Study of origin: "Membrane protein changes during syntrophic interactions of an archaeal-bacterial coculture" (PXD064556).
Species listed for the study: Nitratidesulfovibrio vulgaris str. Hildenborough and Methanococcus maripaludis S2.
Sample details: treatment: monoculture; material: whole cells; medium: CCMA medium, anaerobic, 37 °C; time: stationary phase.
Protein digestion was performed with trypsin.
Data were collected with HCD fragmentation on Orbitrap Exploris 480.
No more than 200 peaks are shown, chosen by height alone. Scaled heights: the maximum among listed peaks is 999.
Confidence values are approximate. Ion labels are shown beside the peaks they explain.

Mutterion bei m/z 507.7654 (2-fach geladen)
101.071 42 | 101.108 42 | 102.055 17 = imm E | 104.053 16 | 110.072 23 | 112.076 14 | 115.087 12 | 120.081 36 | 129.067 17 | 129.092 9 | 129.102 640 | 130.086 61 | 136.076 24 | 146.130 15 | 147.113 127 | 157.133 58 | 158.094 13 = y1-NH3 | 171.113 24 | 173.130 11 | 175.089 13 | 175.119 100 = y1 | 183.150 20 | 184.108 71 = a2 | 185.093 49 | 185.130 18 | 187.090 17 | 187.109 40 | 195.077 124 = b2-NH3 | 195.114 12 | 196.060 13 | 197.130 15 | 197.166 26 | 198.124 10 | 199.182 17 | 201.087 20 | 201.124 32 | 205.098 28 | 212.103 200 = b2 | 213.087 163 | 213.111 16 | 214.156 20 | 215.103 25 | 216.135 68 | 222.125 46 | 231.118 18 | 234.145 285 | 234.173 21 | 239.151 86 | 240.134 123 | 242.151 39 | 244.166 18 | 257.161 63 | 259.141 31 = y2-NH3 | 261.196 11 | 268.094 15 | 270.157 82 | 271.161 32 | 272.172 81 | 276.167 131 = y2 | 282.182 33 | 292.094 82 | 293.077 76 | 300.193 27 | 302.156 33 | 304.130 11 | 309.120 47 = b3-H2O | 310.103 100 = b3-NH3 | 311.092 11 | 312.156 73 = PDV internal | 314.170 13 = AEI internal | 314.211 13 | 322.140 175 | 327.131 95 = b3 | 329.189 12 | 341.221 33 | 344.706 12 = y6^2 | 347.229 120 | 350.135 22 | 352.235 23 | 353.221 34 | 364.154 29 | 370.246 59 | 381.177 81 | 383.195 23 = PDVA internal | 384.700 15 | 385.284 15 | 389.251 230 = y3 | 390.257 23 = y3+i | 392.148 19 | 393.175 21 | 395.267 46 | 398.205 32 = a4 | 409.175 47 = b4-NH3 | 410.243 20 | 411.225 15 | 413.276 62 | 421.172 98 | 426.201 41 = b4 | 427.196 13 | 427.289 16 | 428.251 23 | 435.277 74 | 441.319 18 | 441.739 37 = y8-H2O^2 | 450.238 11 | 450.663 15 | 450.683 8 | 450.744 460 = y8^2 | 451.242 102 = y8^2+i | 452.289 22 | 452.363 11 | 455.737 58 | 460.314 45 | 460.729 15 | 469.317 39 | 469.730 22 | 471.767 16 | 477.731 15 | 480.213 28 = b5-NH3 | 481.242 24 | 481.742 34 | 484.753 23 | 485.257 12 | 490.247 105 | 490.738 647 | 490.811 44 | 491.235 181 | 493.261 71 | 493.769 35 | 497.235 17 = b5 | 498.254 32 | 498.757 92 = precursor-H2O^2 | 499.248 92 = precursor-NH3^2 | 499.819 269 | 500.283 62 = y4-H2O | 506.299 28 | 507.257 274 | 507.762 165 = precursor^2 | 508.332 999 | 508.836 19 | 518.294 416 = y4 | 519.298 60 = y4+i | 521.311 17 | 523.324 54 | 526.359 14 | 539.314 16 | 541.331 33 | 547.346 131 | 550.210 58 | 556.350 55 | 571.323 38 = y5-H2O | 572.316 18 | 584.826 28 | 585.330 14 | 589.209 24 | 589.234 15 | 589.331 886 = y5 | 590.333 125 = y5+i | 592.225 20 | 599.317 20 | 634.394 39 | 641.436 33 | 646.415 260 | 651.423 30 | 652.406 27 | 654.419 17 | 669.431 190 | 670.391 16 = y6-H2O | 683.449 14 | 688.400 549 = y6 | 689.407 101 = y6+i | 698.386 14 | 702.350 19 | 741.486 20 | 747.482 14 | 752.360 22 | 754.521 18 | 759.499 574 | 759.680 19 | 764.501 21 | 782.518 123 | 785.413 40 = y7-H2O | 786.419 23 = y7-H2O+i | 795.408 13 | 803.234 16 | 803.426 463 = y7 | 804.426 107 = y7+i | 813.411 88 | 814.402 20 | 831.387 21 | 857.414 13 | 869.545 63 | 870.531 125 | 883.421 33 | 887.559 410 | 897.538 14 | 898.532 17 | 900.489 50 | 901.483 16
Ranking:
* NPDVAEITR: 99%
Mods: none
Formula: C42H71N13O16
Calculated monoisotopic mass: 1013.5142 Da
Error: +2.0 ppm
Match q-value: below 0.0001
Precursor neutral mass: 1013.516 Da
Further peaks fit a co-eluting peptide: KQIVSIISK [z=2] - y1 at 147.113; y2 at 234.145; b2 at 257.161; y3 at 347.229; b3 at 370.246; y4 at 460.314; b4 at 469.317; y5 at 547.346; b5 at 556.350; y6 at 646.415; b6 at 669.431; y7 at 759.499; b7 at 782.518; b8 at 869.545; y8 at 887.559